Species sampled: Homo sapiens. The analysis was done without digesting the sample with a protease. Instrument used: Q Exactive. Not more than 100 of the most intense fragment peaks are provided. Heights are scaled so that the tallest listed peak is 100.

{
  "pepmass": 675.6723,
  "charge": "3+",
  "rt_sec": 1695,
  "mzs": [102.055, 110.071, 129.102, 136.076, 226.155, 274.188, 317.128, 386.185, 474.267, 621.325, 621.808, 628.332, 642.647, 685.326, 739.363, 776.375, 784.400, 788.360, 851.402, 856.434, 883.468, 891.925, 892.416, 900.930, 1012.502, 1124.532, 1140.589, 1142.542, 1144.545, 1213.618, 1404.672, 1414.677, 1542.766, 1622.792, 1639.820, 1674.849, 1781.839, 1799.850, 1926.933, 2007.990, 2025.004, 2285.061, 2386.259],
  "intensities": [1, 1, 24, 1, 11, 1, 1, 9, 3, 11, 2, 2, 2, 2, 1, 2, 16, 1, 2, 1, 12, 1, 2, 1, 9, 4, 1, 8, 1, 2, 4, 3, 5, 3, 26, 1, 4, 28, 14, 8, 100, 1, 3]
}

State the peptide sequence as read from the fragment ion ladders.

The precursor sits at m/z 675.6723 with charge 3+, so the neutral mass is 2023.995 Da.

y series read C-terminus first; origin at water plus a proton (19.018):
y2 274.188: +255.170 = a gap that may be R + V (this step gives no order)
y4 474.267: +200.079 = a gap that may be A + E (this step gives no order)
y6 784.400: +310.133 = a gap that may be F + Y (this step gives no order)
y7 883.468: +99.068 = V
y8 1012.502: +129.034 = E
y9 1140.589: +128.087 = K
y11 1414.677: +274.088 = a gap that may be C(+57.02) + N (this step gives no order)
y12 1542.766: +128.089 = K
y13 1639.820: +97.054 = P
y14 1799.850: +160.030 = C(+57.02)
Interval from the last y ion to the full peptide (MH+): 225.15 = a gap that may be K + P (this step gives no order)

The b ions, taken from the N-terminus, build up from a proton (1.007):
b2 226.155: +225.148 = a gap that may be K + P (this step gives no order)
b3 386.185: +160.030 = C(+57.02)
b? 1142.542: +756.357 = residues left unassigned
b? 1404.672: +262.130 = a gap that may be V + Y (this step gives no order)
b? 1622.792: +218.120 = a gap that may be A + F (this step gives no order)
Gap from the last b ion to MH+ - H2O: 384.20 = residues left unassigned

From b 1404.672, y 784.400 and the neutral mass: 163.06 = Y
From b 1404.672, y 474.267 and the neutral mass: 147.07 = F
From b 1622.792, y 474.267 and the neutral mass: 71.05 = A
From b 1622.792, y 274.188 and the neutral mass: 129.03 = E

From these steps alone: [225.148]C[Carbamidomethyl]PK[274.088]KEVYFAE[255.170].

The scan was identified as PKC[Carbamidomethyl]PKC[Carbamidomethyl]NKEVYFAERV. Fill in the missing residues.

225.148 = PK (calculated 225.148)
274.088 = C[Carbamidomethyl]N (calculated 274.074)
255.170 = RV (calculated 255.170)
Calculated mass 2023.997 Da; observed 2023.995 Da.

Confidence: very strong, 99%
Fragment annotation: 2025.00 [p], 1799.85 [y14], 1639.82 [y13], 784.40 [y6], 883.47 [y7], 226.16 [b2], 386.19 [b3], 1012.50 [y8], 1142.54 [b9], 1542.77 [y12], 1404.67 [b11], 1781.84 [y14-H2O], 1124.53 [b9-H2O], 1622.79 [b13], 474.27 [y4], 1414.68 [y11], 776.38 [b12++], 274.19 [y2], 891.93 [y14-NH3++], 136.08 [immonium Y], 102.06 [immonium E], 1140.59 [y9]